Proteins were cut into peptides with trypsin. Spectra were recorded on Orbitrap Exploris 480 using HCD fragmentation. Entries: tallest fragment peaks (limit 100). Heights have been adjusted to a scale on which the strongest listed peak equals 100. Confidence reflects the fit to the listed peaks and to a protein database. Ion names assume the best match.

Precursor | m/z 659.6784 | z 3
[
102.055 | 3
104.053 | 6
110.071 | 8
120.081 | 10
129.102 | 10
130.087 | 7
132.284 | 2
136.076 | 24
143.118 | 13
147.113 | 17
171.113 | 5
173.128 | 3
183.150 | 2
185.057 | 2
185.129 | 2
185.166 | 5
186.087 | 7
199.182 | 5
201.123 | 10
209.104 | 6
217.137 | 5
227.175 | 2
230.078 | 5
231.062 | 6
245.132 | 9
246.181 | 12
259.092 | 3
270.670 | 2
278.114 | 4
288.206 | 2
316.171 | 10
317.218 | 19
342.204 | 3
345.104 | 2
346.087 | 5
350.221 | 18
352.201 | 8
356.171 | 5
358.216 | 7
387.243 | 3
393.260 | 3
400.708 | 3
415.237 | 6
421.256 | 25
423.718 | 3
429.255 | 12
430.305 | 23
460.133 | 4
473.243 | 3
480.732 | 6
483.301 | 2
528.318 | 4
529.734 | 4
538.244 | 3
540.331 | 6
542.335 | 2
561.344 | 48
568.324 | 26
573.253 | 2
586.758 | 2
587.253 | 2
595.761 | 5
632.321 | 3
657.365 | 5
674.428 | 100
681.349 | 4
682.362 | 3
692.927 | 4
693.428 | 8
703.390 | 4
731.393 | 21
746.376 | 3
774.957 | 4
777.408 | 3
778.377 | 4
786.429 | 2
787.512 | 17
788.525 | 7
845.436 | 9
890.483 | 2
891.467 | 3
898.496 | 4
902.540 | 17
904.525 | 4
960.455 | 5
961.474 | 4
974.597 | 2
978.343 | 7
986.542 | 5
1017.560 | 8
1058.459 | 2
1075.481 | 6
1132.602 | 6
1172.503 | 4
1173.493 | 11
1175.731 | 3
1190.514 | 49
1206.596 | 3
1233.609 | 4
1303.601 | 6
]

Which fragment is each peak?
imm M at 104.053; imm H at 110.071; imm F at 120.081; y1-18 at 129.102; y1-17 at 130.087; imm Y at 136.076; AV-28 internal at 143.118; y1 at 147.113; AV internal at 171.113; LA internal at 185.129; a2 at 185.166; IL-28 internal at 199.182; HA internal at 209.104; LM-28 internal at 217.137; IL internal at 227.175; ND internal at 230.078; DD internal at 231.062; LM internal at 245.132; y2 at 246.181; YN internal at 278.114; MLA internal at 316.171; y3 at 317.218; DIL internal at 342.204; NDD internal at 345.104; DDD internal at 346.087; b3 at 350.221; HAF internal at 356.171; ILM internal at 358.216; a4 at 393.260; MLAV internal at 415.237; b4 at 421.256; LMLA internal at 429.255; y4 at 430.305; NDDD internal at 460.133; DILM internal at 473.243; b8^2 at 480.732; b9-17^2 at 529.734; b9^2 at 538.244; a5 at 540.331; y5 at 561.344; b5 at 568.324; b10-18^2 at 586.758; b10-17^2 at 587.253; b10^2 at 595.761; y6 at 674.428; a6 at 703.390; b6 at 731.393; y7 at 787.512; b7 at 845.436; y8 at 902.540; b8 at 960.455; y9 at 1017.560; b9-17 at 1058.459; b9 at 1075.481; y10 at 1132.602; b10-18 at 1172.503; b10-17 at 1173.493; b10 at 1190.514; b11 at 1303.601

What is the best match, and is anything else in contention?
VIHAFYNDDDILMLAVK [almost certain]

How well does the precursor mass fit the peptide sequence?
With a calculated m/z of 659.6765, the error comes to +2.8 ppm.